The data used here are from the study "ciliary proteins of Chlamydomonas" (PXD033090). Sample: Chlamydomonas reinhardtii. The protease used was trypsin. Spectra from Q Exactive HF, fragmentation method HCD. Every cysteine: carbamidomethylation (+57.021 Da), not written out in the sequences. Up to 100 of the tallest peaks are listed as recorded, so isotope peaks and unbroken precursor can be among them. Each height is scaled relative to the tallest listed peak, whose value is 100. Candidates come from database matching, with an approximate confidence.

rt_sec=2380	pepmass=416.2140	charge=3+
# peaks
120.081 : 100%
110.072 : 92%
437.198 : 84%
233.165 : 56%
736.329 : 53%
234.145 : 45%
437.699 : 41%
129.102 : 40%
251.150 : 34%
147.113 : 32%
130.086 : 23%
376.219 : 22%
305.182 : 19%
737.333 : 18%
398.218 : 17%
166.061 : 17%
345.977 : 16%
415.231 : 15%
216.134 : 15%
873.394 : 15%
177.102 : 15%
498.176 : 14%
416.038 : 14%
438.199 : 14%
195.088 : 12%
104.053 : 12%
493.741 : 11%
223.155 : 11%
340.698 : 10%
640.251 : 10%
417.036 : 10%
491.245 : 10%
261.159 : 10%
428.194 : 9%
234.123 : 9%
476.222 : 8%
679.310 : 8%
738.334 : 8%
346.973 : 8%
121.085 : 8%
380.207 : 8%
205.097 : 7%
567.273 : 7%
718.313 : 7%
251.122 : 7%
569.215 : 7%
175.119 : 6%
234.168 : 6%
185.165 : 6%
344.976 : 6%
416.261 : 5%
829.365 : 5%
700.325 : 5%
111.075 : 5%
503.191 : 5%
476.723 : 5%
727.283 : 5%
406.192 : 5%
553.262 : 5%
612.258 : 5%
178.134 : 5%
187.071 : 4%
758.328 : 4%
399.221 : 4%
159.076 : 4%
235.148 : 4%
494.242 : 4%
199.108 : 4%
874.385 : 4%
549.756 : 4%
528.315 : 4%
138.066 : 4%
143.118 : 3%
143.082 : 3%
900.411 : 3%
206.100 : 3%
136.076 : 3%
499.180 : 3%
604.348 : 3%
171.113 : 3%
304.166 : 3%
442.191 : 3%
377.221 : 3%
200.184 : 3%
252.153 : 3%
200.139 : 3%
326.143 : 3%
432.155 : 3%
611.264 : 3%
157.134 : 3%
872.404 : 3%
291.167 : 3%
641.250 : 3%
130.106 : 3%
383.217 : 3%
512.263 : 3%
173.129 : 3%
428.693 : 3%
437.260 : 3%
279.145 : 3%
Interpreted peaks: 147.113 y1+, 234.145 y2+, 305.182 y3+, 376.219 y4+, 491.245 y5+, 679.310 y7+, 736.329 y8+, 873.394 y9+, 437.198 y9++, 493.741 y10++, 567.273 y11++, 261.159 b2+, 129.102 y1-H2O+, 130.086 y1-NH3+, 216.134 y2-H2O+, 718.313 y8-H2O+, 428.194 y9-H2O++, 233.165 a2+, 143.082 internal AA, 159.076 internal AS, 187.071 internal DA, 195.088 internal HG, 223.155 internal LH-CO, 251.150 internal LH, 398.218 internal FLH, 104.053 M immonium, 110.072 H immonium, 120.081 F immonium, 111.075 H immonium iso1, 121.085 F immonium iso1, 130.106 y1-H2O+ iso1, 234.168 a2+ iso1, 235.148 y2+ iso1, 252.153 internal LH iso1, 377.221 y4+ iso1, 399.221 internal FLH iso1, 428.693 y9-H2O++ iso1, 437.699 y9++ iso1, 438.199 y9++ iso2, 494.242 y10++ iso1, 737.333 y8+ iso1, 738.334 y8+ iso2
Candidate: LFLHGGMDAASK
ID confidence: confident, 99%
Alternative assignments: none
Modified residues: none
Elemental formula: C55H87N15O16S
Precursor mass error: +2.1 ppm
Share of listed intensity explained: 72%
Cleavages seen: 10 of 11
Observed mass: 1245.620 Da
Stretches of unproven order: G6-M7